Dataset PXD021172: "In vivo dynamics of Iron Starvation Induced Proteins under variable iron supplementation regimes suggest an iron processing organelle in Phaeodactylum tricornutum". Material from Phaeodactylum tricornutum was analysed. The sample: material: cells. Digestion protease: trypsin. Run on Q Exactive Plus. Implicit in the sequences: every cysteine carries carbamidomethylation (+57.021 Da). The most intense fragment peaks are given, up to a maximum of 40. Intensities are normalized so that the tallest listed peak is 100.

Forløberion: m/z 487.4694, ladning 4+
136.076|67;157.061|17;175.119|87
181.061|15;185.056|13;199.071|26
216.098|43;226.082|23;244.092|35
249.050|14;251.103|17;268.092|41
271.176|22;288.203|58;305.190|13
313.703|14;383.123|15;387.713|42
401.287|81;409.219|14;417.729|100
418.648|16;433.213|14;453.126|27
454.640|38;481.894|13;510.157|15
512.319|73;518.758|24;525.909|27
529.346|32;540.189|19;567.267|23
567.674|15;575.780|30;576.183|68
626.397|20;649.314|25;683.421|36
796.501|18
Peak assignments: 175.119 [y1]; 288.203 [y2]; 401.287 [y3]; 529.346 [y4]; 626.397 [y5]; 313.703 [y5++]; 683.421 [y6]; 796.501 [y7]; 518.758 [y9++]; 575.780 [y10++]; 649.314 [y11++]; 244.092 [b2]; 271.176 [y2-NH3]; 512.319 [y4-NH3]; 305.190 [y5-NH3++]; 567.267 [y10-NH3++]; 226.082 [b2-H2O]; 216.098 [a2]; 136.076 [Imm-Y]
ID: NEGADYFNSDIGPQILR, carrying a calcium ion in place of two protons (+37.947 Da) at an undetermined site
Confidence: 90%
Species: Phaeodactylum tricornutum
Observed mass: 1945.848 Da